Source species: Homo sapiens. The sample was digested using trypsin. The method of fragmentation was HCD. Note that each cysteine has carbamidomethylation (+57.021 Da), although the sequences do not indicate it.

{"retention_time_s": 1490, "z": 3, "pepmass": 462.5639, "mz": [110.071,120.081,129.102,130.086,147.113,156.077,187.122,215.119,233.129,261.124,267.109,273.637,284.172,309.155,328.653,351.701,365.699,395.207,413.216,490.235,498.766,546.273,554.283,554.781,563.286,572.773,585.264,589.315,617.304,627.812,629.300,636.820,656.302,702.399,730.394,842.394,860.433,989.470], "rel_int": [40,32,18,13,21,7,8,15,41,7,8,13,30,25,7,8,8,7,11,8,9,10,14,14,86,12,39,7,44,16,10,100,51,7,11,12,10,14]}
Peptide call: (ac)-AFERAIAGDEHK [99%]
PTMs: acetylation on the N-terminus
Calculated monoisotopic mass: 1384.6735 Da
Precursor error: -2.6 ppm
Explained intensity: 87%
Bond coverage: 10 of 11
From protein: Serine/threonine-protein phosphatase 5 (PPP5C, P53041)
Taxon: Homo sapiens
Neutral mass: 1384.670 Da
Residues the ladder does not order: G8-D9
Fragment ions:
ion	m/z
immonium H	110.071
immonium F	120.081
y1-H2O	129.102
y1-NH3	130.086
y1	147.113
a2	233.129
b2	261.124
EH internal	267.109
b4++	273.637
y2	284.172
b5++	309.155
y6++	328.653
b6++	365.699
y3-H2O	395.207
y3	413.216
y9++	498.766
b4	546.273
y10-H2O++	554.283
y10-H2O++ M+1	554.781
y10++	563.286
y5	585.264
a5	589.315
b5	617.304
y11-H2O++	627.812
y11++	636.820
y6	656.302
a6	702.399
b6	730.394